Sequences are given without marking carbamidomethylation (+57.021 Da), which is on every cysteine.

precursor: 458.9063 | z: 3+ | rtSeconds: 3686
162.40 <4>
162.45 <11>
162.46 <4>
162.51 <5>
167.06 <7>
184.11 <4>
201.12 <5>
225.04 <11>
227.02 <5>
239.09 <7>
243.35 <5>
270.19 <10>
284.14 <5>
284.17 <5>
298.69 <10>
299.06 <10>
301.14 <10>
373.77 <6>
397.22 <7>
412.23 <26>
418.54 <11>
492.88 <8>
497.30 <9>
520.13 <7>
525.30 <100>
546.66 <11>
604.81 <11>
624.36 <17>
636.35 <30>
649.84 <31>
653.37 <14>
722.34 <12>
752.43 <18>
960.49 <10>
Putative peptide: RLS[+79.9663]WVQLAGHK
Reliability: tentative, 50%
Could also be: RIS[+79.9663]WVQLAGHK, tentative, 50%
These differ only by I and L, which have the same mass.
Fragment ions for the first candidate: y2 (284.17), y4 (412.23), y6 (653.37), y7 (752.43), b2 (270.19), b5 (722.34), y6-NH3 (636.35), b4-H3PO4 (525.30), b5-H3PO4 (624.36)

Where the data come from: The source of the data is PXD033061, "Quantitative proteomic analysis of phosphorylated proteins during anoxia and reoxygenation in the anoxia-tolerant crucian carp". organism=Carassius carassius. Conditions of this sample: material: brain; extract: phosphopeptides (TiO2 enrichment). The digesting enzyme was trypsin. The measurements were made on Q Exactive.